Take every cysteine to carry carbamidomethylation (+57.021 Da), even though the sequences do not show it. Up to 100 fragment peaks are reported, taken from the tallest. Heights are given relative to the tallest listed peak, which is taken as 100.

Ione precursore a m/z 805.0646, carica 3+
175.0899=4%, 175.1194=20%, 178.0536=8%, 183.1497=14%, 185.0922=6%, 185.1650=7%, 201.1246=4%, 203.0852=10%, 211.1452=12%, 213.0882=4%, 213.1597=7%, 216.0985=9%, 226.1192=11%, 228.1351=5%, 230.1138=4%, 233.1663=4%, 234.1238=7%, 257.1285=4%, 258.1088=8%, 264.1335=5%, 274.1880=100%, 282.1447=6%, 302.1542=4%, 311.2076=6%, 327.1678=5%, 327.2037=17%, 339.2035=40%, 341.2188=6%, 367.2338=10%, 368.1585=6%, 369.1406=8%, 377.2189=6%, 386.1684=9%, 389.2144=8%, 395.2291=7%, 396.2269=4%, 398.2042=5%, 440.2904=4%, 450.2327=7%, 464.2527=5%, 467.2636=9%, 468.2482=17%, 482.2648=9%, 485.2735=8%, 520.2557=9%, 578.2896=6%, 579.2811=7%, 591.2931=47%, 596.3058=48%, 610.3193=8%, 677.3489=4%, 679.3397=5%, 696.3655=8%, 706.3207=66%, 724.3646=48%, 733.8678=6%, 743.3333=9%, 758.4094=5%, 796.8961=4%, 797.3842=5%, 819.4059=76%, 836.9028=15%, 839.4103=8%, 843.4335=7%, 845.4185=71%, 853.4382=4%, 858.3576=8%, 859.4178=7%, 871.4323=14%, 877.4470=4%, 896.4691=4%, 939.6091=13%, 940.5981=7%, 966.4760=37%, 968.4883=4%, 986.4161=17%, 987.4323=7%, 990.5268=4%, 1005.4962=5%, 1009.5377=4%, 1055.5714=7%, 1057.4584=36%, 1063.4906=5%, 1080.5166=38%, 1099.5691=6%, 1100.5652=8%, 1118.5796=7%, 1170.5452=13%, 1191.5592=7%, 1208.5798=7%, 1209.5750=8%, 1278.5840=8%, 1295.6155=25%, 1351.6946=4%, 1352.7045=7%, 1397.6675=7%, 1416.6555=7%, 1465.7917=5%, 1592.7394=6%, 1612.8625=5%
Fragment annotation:
175.12 → y1
274.19 → y2
389.21 → y3
520.26 → y4
591.29 → y5
706.32 → y6
819.41 → y7
966.48 → y8
1080.52 → y9
1208.58 → y10
1295.62 → y11
796.90 → y14(2+)
845.42 → y15(2+)
226.12 → b3
339.20 → b4
467.26 → b5
596.31 → b6
724.36 → b7
1005.50 → b10
1118.58 → b11
1063.49 → y9-17
1191.56 → y10-17
1278.58 → y11-17
836.90 → y15-17(2+)
450.23 → b5-17
578.29 → b6-18
579.28 → b6-17
311.21 → a4
696.37 → a7
175.09 → internal-AM-28
183.15 → internal-PL-28
185.09 → internal-PS
201.12 → internal-SI
203.09 → internal-AM
211.15 → internal-PL
216.10 → internal-SQ
230.11 → internal-QE-28
258.11 → internal-QE
264.13 → internal-PPS-18
282.14 → internal-PPS
368.16 → internal-QEQ-18
386.17 → internal-QEQ
395.23 → internal-PPSI
468.25 → internal-PLQE
482.26 → internal-PPSIS
610.32 → internal-PPSISQ
1209.58 → y10+i
Rank 1: GAPLQEQPPSISQNFLDAMDVR (confidence 0.99)
PTMs: none; Elemental formula: C104H165N29O35S; Calculated mass: 2412.1744 Da; Explained intensity: 70%; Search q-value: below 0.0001; Source protein: Uncharacterized protein (FUG_LOCUS355980, A0A2H3G4A4); Location: 20-41; Order not fixed by the main ion series: G1-P3, P9-S10

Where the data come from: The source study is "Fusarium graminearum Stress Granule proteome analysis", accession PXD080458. The sample was taken from Fusarium graminearum. The sample: extract: stress granule-enriched fraction. Protein cleavage by trypsin. The mass spectrometer was Q Exactive.